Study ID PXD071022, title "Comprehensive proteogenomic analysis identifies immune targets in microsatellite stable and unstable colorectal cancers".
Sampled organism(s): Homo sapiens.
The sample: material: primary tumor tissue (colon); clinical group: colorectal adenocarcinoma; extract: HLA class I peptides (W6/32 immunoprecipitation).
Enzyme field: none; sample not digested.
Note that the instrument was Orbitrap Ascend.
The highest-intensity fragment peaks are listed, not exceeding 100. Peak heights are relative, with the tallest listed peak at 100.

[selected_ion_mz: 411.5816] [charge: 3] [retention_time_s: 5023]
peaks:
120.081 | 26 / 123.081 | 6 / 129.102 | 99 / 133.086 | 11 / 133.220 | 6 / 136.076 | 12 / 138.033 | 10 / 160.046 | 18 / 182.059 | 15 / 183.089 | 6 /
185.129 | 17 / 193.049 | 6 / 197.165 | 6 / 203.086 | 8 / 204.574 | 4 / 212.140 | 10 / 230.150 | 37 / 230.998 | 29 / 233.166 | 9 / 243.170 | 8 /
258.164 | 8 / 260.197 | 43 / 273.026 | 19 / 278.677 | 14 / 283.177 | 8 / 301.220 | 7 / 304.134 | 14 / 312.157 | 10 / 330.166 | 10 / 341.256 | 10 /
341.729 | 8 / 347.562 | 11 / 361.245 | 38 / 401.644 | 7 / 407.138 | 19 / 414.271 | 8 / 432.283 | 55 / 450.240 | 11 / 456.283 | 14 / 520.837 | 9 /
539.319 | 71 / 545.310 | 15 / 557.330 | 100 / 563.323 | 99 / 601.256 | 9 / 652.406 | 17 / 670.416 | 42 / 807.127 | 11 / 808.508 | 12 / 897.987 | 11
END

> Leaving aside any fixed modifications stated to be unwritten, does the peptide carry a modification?
Modifications to report: none.

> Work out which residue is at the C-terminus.
Leucine or isoleucine (L/I).

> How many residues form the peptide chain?
It has 11 residues.

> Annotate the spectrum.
[(203.086, "internal MA"), (212.140, "internal TK-H2O"), (230.150, "internal TK"), (243.170, "y2-NH3+"), (260.197, "y2+"), (304.134, "internal MAT"), (312.157, "internal LDT-H2O"), (330.166, "internal LDT"), (341.256, "b3+"), (361.245, "y3+"), (414.271, "y4-H2O+"), (432.283, "y4+"), (456.283, "b4+"), (539.319, "b5-H2O+"), (545.310, "y5-H2O+"), (557.330, "b5+"), (563.323, "y5+"), (652.406, "b6-H2O+"), (670.416, "b6+")]

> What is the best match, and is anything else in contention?
KVLDTIMATKL
Confidence: 99%

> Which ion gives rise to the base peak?
m/z 557.330 is labelled b5+, which refers to the first 5 residues (KVLDT), charge 1+.

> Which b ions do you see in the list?
b3, b4, b5 and b6.

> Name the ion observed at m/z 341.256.
m/z 341.256 is b3+: the first 3 residues (KVL), charge 1+.